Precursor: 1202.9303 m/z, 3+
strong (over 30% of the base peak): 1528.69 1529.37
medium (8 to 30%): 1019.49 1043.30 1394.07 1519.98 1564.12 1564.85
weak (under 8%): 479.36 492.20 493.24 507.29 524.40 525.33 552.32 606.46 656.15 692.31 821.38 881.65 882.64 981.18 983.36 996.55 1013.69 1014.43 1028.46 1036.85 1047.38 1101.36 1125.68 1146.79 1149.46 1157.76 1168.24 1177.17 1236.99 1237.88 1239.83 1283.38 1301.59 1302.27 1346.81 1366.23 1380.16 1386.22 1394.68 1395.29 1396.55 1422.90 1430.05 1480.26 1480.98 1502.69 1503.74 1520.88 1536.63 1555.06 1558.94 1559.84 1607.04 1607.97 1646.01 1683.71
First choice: LGFYAPTAGQEASQLASQYALEK(+57.02)EDYILPGYR
Estimated confidence: very low
Not ruled out: LGFYAPTAGQEASQLASQYALE(+57.02)KEDYILPGYR, very low
Positional isomers that this scan does not fully resolve.
Observed mass: 3605.769 Da
Fragment matches (best match):
* 492.20 = y4
* 493.24 = y4 isotope
* 524.40 = a5
* 821.38 = b8
* 881.65 = y7
* 882.64 = y7 isotope
* 996.55 = y8
* 1043.30 = y28³⁺
* 1125.68 = y9
* 1301.59 = y22²⁺
* 1394.07 = y24²⁺
* 1528.69 = y27²⁺
* 1564.12 = y28²⁺

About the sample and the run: The sample was taken from Staphylococcus aureus subsp. aureus str. Newman. Proteins were proteolysed with trypsin. Fragmented using CID. Expect fragment mass errors of up to 0.5 m/z.